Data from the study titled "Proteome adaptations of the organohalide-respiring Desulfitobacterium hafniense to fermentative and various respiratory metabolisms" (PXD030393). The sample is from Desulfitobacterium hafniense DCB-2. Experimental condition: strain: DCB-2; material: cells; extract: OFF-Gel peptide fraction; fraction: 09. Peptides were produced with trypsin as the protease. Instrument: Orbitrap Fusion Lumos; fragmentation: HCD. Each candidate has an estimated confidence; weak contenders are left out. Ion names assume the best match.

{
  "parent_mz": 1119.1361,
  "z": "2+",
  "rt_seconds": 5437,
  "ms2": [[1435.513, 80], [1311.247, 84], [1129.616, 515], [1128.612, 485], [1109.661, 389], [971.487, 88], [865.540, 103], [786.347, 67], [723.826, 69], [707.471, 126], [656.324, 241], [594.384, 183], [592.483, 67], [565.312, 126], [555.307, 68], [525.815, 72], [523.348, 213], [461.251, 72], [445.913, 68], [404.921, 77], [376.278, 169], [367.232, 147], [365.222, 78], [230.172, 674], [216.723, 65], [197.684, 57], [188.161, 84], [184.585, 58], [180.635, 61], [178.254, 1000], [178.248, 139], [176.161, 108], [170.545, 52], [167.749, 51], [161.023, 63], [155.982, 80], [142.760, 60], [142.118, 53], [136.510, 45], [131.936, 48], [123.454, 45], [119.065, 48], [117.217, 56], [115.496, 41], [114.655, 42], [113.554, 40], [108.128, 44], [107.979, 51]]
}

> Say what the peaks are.
376.278 y1
523.348 y2
594.384 y3
707.471 y4
865.540 y6
1109.661 y8
367.232 b1
656.324 b4
1128.612 b6
230.172 whole tag
1129.616 b6+i

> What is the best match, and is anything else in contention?
[+229.1629]-HSSDK[+229.1629]DPFSALAFK[+229.1629] 0.99

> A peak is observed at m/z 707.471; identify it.
The peak at m/z 707.471 is y4: the last 4 residues (LAFK), charge 1+.